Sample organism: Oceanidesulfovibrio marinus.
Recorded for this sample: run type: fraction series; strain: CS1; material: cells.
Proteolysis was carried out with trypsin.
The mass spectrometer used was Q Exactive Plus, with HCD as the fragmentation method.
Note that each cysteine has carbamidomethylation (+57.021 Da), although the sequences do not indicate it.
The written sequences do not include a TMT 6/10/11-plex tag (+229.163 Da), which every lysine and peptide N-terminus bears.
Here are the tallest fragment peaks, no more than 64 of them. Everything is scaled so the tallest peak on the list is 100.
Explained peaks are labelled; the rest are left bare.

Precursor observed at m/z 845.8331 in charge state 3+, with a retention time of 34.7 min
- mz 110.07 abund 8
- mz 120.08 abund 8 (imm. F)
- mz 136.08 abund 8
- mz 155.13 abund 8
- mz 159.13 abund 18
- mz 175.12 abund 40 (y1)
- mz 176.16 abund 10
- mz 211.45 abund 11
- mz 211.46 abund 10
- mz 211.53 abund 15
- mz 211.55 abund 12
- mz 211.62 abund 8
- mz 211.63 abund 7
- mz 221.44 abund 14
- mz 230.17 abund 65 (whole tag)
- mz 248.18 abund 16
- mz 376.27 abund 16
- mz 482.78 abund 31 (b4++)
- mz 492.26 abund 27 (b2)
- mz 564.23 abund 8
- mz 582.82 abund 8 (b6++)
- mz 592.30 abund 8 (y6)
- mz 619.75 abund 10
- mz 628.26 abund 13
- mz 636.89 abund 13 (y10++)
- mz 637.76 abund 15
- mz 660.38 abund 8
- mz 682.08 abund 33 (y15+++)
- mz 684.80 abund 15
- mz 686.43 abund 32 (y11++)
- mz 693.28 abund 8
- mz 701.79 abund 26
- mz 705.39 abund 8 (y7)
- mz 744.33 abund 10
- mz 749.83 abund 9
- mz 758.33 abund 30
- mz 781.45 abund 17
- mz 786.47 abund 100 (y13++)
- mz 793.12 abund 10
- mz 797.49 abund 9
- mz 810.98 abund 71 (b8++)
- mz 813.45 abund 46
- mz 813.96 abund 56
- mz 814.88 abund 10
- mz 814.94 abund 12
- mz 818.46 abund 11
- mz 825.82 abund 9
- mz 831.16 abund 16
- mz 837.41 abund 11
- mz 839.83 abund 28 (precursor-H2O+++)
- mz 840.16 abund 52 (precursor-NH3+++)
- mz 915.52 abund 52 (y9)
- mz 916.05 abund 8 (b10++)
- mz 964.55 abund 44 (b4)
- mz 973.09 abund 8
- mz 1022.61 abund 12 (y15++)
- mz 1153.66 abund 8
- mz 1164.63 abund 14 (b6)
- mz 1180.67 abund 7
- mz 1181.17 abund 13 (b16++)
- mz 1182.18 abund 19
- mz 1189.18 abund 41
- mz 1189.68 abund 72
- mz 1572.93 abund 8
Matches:
1) FDKDAEVKPIITTSAGR, probability 0.99
Modified residues: only the fixed ones | Theoretical neutral mass: 2534.4677 Da | Precursor mass error: +3.9 ppm | Bond coverage: 8 of 16 | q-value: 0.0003 | Measured neutral mass: 2534.477 Da | Order not fixed by the main ion series: F1-D2, K3-D4, A5-E6, P9-I10, T12-G16